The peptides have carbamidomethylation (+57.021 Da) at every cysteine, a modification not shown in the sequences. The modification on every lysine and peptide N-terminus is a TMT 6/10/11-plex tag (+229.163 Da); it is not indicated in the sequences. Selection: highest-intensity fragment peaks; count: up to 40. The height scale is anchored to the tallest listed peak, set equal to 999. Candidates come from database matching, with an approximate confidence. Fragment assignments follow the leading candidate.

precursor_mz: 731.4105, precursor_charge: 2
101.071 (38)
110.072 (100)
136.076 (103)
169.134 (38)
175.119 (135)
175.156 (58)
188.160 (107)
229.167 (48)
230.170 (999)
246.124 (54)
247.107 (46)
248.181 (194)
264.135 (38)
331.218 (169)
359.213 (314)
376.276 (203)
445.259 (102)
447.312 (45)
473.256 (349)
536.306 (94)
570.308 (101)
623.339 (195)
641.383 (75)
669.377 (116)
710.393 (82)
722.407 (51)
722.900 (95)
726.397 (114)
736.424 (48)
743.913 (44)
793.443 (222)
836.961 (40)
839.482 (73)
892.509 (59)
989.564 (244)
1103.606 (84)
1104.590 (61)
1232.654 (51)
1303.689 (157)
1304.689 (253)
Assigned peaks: 376.276 [y1]; 536.306 [y2]; 623.339 [y3]; 736.424 [y4]; 793.443 [y5]; 892.509 [y6]; 989.564 [y7]; 1103.606 [y8]; 359.213 [b1]; 473.256 [b2]; 570.308 [b3]; 669.377 [b4]; 726.397 [b5]; 839.482 [b6]; 331.218 [a1]; 445.259 [a2]; 641.383 [a4]; 722.407 [p-18(2+)]; 722.900 [p-17(2+)]; 230.170 [intact tag]
Interpretation: ENPVGLSCK
Probability: 99%
Molecular formula: C57[13C]8H110N14[15N]2O19S
Error: +0.1 ppm
Matched intensity: 69%
Backbone bonds with an ion: 8 of 8
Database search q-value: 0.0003
Neutral mass: 1460.806 Da
Order not shown by the fragments: none

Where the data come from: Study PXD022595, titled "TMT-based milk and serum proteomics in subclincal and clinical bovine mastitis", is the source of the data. Material from Bos taurus was analysed. Digestion enzyme: trypsin. The instrument used was Q Exactive.